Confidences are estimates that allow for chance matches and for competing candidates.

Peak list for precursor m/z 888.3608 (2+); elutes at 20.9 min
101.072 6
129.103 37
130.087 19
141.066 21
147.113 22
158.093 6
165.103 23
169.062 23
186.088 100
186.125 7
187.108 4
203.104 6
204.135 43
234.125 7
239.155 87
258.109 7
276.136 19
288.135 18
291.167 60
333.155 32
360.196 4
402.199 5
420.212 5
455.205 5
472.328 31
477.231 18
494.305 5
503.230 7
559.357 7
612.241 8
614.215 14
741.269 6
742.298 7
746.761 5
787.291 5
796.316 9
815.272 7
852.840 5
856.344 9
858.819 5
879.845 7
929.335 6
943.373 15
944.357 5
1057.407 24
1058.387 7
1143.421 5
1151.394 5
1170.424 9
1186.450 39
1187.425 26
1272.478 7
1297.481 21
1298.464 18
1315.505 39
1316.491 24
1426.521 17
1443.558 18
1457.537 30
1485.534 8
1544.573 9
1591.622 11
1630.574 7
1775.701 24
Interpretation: ANFQEENSNNEGESGK, carrying a sodium ion in place of a proton (+21.982 Da) at an undetermined site
Posterior probability: 90%
From protein: Flagellar filament outer layer protein FlaA (FUT82_03550, A0A0B7GV46)
Fragment ions: [(101.072, "immonium Q"), (129.103, "y1-H2O"), (130.087, "y1-NH3"), (147.113, "y1"), (158.093, "a2"), (169.062, "b2-NH3"), (186.088, "b2"), (186.125, "y2-H2O"), (187.108, "y2-NH3"), (204.135, "y2"), (258.109, "internal QE"), (276.136, "internal FQ"), (291.167, "y3"), (333.155, "b3"), (402.199, "y4-H2O"), (420.212, "y4"), (477.231, "y5"), (742.298, "y7"), (852.840, "y15^2"), (856.344, "y8"), (879.845, "parent-NH3^2"), (943.373, "y9"), (1057.407, "y10"), (1186.450, "y11"), (1297.481, "y12-H2O"), (1298.464, "y12-NH3"), (1315.505, "y12"), (1426.521, "y13-NH3"), (1443.558, "y13"), (1485.534, "b13"), (1775.701, "parent")]

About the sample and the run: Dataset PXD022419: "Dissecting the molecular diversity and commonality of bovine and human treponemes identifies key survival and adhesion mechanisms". Recorded for this sample: material: cell pellet. The protein sample was treated with trypsin for digestion. Measurements were performed with Q Exactive as the instrument.